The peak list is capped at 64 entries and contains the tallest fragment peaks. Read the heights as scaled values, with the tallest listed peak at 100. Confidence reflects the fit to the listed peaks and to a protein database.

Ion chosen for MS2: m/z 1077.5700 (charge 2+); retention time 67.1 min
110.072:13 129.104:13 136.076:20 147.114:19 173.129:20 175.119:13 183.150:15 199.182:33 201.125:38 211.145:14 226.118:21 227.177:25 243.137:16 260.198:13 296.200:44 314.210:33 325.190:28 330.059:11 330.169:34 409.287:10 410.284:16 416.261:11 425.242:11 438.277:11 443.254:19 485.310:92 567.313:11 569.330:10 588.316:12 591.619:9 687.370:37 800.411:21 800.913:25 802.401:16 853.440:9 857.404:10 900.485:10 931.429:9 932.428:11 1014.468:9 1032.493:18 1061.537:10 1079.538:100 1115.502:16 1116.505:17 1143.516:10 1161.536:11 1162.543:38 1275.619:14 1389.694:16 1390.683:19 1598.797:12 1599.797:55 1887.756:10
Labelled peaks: [(129.104, "y1-H2O"), (147.114, "y1"), (199.182, "a2"), (227.177, "b2"), (260.198, "y2"), (296.200, "b3-H2O"), (314.210, "b3"), (325.190, "int(PLN)"), (330.169, "int(SLE)"), (409.287, "b4-H2O"), (438.277, "int(PLNI)"), (443.254, "int(LSLE)"), (485.310, "y4"), (567.313, "int(PLNIE)"), (687.370, "y6"), (802.401, "y7"), (1014.468, "y9-H2O"), (1032.493, "y9"), (1143.516, "y10-H2O"), (1161.536, "y10"), (1598.797, "y14")]
ID: ILSLEPLNIETEN(deam)SDPQLK
Assignment confidence: 98%
Mods: deamidation on N13
Precursor mass error: +7.0 ppm
Protein match: MICOS complex subunit MIC60 (MIC60, P36112)
Location: 129-147
Stretches of unproven order: L4-E5, P6-I9, T11-E12, S14-D15, P16-Q17

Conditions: The sample derives from Saccharomyces cerevisiae. Sample details: material: mitochondria; genotype: fmp40 deletion; method: Orbitrap Exploris 480, DDA positive mode. The digest was prepared with trypsin. Peptides were fragmented with HCD.